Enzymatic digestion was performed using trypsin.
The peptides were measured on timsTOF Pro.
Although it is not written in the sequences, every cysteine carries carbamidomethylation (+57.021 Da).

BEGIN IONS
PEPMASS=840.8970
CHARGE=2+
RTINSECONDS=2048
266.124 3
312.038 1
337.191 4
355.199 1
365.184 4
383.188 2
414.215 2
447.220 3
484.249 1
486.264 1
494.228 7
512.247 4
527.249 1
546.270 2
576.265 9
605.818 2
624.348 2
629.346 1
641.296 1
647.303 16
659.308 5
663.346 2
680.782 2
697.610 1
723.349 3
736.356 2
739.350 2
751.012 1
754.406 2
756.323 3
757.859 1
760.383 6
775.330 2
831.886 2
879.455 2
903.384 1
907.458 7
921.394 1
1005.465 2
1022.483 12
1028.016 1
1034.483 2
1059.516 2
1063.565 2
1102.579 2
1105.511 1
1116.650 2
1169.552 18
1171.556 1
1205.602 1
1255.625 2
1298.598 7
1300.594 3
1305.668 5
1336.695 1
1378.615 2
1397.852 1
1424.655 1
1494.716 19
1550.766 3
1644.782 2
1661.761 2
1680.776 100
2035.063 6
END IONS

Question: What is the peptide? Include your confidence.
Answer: EGPVEFDFLAENDAK (99%)

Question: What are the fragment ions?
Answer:
y4: 447.220
y5: 576.265
y6: 647.303
y7: 760.383
y8: 907.458
y9: 1022.483
y10: 1169.552
y11: 1298.598
y13: 1494.716
b4: 383.188
b6: 659.308
b8: 921.394
b9: 1034.483
b10: 1105.511
y9-NH3: 1005.465
y13-NH3^2: 739.350
b4-H2O: 365.184
b5-H2O: 494.228
b6-H2O: 641.296
b7-H2O: 756.323
b8-H2O: 903.384
a4: 355.199
precursor-H2O^2: 831.886
precursor: 1680.776

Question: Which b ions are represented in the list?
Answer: b4, b6, b8, b9 and b10.